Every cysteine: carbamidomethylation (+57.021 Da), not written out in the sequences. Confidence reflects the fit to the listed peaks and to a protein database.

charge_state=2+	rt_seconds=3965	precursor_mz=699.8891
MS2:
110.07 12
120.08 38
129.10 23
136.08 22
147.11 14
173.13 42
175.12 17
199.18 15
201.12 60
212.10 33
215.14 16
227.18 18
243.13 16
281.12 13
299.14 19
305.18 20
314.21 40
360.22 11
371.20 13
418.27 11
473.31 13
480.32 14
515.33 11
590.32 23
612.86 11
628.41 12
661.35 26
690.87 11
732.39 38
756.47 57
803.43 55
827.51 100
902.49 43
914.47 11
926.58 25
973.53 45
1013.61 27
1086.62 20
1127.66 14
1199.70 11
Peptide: SSPNSVAGALAGVLR
Confidence in the match: very high, 99%
Chemical formula: C59H103N19O20
Error: +0.7 ppm
Bond coverage: 9 of 14
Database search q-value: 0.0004
Protein: Stage V sporulation protein S (GQ588_06315, A0A857DJC7)
Protein positions: 10-24
Species: Dehalobacter restrictus
Precursor neutral mass: 1397.764 Da
Order not fixed by the main ion series: G8-A9, A11-L14
Ion assignments: y1+ at 175.12, int. SPN-H2O at 281.12, int. SPN at 299.14, y5+ at 515.33, y13++ at 612.86, y6+ at 628.41, y8+ at 756.47, y9+ at 827.51, y10+ at 926.58, y11+ at 1013.61, y12+ at 1127.66

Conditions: Proteins were digested with trypsin. For these measurements the instrument was Orbitrap Exploris 480 and fragmentation was done by HCD.